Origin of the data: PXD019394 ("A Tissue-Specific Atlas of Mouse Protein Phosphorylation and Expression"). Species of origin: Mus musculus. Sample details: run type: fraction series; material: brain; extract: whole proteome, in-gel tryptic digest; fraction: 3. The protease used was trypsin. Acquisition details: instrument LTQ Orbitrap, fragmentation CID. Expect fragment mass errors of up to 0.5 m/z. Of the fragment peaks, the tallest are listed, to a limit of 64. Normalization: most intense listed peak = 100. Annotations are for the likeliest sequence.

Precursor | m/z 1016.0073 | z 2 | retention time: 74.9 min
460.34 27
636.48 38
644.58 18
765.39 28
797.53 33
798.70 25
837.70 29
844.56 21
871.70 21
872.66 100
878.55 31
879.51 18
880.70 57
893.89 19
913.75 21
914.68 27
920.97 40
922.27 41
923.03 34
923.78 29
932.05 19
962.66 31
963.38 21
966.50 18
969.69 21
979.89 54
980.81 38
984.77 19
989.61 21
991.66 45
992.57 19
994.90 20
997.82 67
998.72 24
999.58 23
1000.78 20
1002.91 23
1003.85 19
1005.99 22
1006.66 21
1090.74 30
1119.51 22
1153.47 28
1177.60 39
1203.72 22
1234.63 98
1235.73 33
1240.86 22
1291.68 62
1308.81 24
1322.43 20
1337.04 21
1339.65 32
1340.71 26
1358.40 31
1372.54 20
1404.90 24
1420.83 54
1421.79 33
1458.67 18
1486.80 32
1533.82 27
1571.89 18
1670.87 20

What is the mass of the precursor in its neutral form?
With 1.00728 as the proton mass, (m/z − 1.00728) × 2 = 2030.000 Da.

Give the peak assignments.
{"y3 +VWR": 460.34, "y5 +AL": 644.58, "y7 +SL": 844.56, "y9 +DC(cam)": 1119.51, "y10 +D": 1234.63, "y11 +G": 1291.68, "y12 +L": 1404.90, "y13 +E": 1533.82, "y15++ +PL": 872.66, "b8": 797.53, "b14": 1458.67, "b15 +L": 1571.89, "b16 +V": 1670.87, "y10 isotope": 1235.73}

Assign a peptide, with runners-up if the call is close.
GETPLELGDDC(cam)SLALVWR - good, 90%

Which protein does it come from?
Ubiquitin carboxyl-terminal hydrolase 19 (Usp19, Q3UJD6), residues 1049 to 1066.

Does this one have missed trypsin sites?
No missed cleavages.